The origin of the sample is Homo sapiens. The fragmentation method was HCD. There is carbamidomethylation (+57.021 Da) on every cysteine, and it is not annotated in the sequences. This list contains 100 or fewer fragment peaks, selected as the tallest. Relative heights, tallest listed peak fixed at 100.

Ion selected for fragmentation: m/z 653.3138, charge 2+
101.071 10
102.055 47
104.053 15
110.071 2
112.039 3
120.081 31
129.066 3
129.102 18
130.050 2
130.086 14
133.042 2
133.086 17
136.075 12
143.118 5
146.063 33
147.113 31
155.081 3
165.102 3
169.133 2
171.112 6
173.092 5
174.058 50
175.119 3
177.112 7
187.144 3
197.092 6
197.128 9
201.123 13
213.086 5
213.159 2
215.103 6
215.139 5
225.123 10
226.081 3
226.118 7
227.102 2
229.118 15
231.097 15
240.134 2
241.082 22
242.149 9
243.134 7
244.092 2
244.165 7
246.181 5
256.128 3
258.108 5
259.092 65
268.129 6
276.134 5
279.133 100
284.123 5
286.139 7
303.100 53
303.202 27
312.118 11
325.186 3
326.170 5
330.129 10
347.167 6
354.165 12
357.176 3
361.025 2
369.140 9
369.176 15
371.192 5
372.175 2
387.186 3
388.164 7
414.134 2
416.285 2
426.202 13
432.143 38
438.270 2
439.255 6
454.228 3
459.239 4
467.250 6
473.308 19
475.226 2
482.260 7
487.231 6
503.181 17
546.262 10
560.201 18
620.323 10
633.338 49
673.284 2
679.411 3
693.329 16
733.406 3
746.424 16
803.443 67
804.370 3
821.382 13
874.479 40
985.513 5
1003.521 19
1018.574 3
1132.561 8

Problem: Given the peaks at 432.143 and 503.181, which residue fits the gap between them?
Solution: The match is alanine (A): gap 71.038, residue mass 71.037.

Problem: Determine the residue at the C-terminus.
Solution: That is lysine (K).

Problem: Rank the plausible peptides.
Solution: [Acetyl]-MEEAGICGLGVK, 99%

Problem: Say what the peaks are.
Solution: 147.113: y1, 246.181: y2, 303.202: y3, 416.285: y4, 473.308: y5, 633.338: y6, 746.424: y7, 803.443: y8, 874.479: y9, 1003.521: y10, 1132.561: y11, 174.058: b1, 303.100: b2, 432.143: b3, 503.181: b4, 560.201: b5, 673.284: b6, 129.102: y1-H2O, 130.086: y1-NH3, 985.513: y10-H2O, 414.134: b3-H2O, 146.063: a1, 101.071: internal AG-CO, 129.066: internal AG, 143.118: internal GI-CO, 171.112: internal GI, 231.097: internal EE-CO, 241.082: internal EE-H2O, 242.149: internal AGI, 258.108: internal EAG, 259.092: internal EE, 312.118: internal EEA-H2O, 330.129: internal EEA, 371.192: internal EAGI, 388.164: internal GICG, 102.055: imm. E, 104.053: imm. M, 133.042: imm. C(cam)

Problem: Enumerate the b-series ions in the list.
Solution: b1, b2, b3, b4, b5 and b6.

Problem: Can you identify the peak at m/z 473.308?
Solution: That peak, m/z 473.308, is y5: the last 5 residues (GLGVK), charge 1+.

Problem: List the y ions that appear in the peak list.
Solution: y1, y2, y3, y4, y5, y6, y7, y8, y9, y10 and y11.